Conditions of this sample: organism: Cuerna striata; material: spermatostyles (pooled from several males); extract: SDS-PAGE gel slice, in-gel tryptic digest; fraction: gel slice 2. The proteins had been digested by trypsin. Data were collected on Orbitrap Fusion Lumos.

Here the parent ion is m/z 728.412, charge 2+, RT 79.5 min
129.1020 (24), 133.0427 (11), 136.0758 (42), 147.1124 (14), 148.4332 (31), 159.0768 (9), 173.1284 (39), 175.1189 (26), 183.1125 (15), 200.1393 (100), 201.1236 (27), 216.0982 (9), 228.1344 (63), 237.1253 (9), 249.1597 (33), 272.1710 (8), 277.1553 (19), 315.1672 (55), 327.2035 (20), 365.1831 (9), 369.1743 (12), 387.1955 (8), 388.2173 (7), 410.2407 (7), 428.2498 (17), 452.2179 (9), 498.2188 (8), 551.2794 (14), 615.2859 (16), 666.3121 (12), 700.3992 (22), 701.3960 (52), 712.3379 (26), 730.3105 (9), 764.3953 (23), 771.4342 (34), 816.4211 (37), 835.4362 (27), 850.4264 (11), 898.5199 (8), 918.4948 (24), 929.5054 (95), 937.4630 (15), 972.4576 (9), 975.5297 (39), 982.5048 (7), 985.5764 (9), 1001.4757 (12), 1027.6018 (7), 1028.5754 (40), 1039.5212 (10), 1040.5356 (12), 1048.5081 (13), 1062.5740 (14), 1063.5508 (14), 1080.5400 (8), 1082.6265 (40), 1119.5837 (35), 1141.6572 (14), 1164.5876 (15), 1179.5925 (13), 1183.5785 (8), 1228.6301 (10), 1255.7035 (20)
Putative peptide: TVNLVLDNTTRPL - 0.99
PTMs: none; Monoisotopic mass: 1454.8093 Da; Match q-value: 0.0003; Precursor neutral mass: 1454.809 Da; Cleavage: one end was not made by the enzyme
Peak assignments: y8+ at 929.51, b3+ at 315.17, y6+ at 701.40, y9+ at 1028.58, a2+ at 173.13, y7+ at 816.42, b2+ at 201.12, internal-VNL at 327.20, y11+ at 1255.70, b4+ at 428.25, b2-H2O+ at 183.11, y10+ at 1141.66, b4-H2O+ at 410.24